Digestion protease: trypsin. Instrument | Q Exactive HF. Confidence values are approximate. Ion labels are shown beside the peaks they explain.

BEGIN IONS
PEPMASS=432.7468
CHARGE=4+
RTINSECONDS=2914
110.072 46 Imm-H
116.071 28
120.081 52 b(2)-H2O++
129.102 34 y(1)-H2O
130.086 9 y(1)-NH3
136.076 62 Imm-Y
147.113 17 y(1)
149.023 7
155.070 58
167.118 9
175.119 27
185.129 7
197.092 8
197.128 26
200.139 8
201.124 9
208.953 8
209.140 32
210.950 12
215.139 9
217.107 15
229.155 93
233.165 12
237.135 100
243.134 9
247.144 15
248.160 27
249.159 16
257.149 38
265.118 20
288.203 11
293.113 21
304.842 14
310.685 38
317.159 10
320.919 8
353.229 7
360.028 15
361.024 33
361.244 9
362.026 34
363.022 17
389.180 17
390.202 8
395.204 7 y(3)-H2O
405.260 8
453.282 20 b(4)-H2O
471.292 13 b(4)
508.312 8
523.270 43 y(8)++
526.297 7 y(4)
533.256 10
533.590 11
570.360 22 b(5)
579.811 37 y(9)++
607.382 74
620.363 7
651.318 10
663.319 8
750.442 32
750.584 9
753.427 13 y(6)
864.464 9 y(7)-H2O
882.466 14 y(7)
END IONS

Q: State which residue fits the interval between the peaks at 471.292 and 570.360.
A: The gap equals 99.068 and corresponds to valine (V), which has a residue mass of 99.068.

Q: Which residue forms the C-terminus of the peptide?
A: K = lysine.

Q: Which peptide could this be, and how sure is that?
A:
- KQLTVLYENILEHK (very high, 99%)

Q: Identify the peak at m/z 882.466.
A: m/z 882.466 is due to y(7), that is, the last 7 residues (ENILEHK), charge 1+.

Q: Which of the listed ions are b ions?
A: b4 and b5.